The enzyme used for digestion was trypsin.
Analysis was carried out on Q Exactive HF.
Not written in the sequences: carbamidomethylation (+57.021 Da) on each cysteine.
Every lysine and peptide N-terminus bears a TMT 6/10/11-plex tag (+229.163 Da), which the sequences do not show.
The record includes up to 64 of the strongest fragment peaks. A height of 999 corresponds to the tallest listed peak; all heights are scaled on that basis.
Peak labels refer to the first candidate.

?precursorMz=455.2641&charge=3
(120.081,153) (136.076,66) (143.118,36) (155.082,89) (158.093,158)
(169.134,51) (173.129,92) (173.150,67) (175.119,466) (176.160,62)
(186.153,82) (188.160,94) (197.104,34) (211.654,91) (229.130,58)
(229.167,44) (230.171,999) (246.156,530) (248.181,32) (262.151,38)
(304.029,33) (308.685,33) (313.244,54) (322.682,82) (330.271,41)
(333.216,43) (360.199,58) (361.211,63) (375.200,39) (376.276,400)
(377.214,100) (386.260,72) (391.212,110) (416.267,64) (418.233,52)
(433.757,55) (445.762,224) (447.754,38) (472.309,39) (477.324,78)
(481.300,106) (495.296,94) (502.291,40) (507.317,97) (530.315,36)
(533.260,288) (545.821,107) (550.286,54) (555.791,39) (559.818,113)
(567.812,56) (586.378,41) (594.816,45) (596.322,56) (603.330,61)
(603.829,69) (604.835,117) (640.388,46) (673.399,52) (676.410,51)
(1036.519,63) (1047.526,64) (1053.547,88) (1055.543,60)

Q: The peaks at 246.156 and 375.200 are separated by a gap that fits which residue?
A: A gap of 129.044 fits glutamate (E), residue mass 129.043.

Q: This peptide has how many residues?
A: It has 8 residues.

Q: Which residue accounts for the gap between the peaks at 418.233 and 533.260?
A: The residue matching the gap of 115.027 is aspartate (D), residue mass 115.027.

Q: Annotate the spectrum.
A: 175.119 [y1+ +R]; 246.156 [y2+ +A]; 375.200 [y3+ +E]; 416.267 [y5++ +KV]; 502.291 [y7++ +GD]; 361.211 [b1+ +M]; 418.233 [b2+ +G]; 533.260 [b3+ +D]; 445.762 [b4++ +K]; 495.296 [b5++ +V]; 559.818 [b6++ +E]; 158.093 [y1-NH3+]; 229.130 [y2-NH3+]; 333.216 [a1+]; 530.315 [GDK internal]; 586.378 [KVE internal]; 230.171 [whole tag]

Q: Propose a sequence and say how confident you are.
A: MGDKVEAR
Conf.: 99%

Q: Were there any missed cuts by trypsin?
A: After K4; 1 in total.

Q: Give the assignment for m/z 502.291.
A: m/z 502.291 is labelled y7++, which refers to the last 7 residues (GDKVEAR), charge 2+.

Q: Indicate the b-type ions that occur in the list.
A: b1, b2, b3, b4, b5 and b6.